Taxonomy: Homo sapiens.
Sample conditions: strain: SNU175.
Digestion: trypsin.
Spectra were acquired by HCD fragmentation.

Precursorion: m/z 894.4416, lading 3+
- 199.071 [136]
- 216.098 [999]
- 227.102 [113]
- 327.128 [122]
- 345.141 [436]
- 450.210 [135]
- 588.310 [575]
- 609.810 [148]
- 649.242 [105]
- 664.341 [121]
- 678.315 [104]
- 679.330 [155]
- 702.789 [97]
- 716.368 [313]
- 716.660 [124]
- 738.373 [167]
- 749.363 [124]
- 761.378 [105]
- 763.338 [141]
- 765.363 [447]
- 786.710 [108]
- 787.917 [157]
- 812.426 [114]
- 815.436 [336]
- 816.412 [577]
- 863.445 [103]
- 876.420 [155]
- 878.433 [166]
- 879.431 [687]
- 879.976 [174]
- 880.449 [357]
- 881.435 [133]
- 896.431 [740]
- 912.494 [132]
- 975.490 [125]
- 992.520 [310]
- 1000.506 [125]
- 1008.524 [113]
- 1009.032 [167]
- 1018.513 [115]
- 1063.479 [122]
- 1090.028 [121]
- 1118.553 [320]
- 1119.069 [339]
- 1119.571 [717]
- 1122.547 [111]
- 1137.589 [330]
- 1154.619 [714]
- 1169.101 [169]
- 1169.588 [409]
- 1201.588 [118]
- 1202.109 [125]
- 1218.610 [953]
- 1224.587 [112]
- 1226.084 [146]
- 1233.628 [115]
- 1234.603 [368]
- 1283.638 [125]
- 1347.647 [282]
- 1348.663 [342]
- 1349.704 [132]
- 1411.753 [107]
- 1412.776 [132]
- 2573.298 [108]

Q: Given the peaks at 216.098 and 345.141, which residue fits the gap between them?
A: With a residue mass of 129.043, glutamate (E) matches the gap of 129.043.

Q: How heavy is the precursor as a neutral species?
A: 2680.303 Da, found by subtracting 1.00728 from the m/z and multiplying the difference by 3.

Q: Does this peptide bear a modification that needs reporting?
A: Affirmative: oxidation on M22.

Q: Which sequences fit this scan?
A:
1. TNETGYQEAIVKEPEINTTLQM[+15.9949]R (secure, 99%)

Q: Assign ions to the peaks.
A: b2-NH3+ 199.071; b2+ 216.098; b3-H2O+ 327.128; b3+ 345.141; y3+ 450.210; y10++ 609.810; b6-NH3+ 649.242; y5+ 664.341; y12++ 738.373; y13++ 787.917; y7-CH4SO+ 815.436; y7+ 879.431; y15++ 879.976; y8-NH3+ 975.490; y8+ 992.520; y17++ 1008.524; y17++ isotope 1009.032; y19++ 1118.553; y10-CH4SO+ 1154.619; y20++ 1169.101; y10-NH3+ 1201.588; y10+ 1218.610; y21-H2O++ 1224.587; y21++ 1233.628; y11+ 1347.647; y12-CH4SO+ 1411.753

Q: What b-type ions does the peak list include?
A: b2 and b3.

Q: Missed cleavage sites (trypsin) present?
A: 1 found, after K12.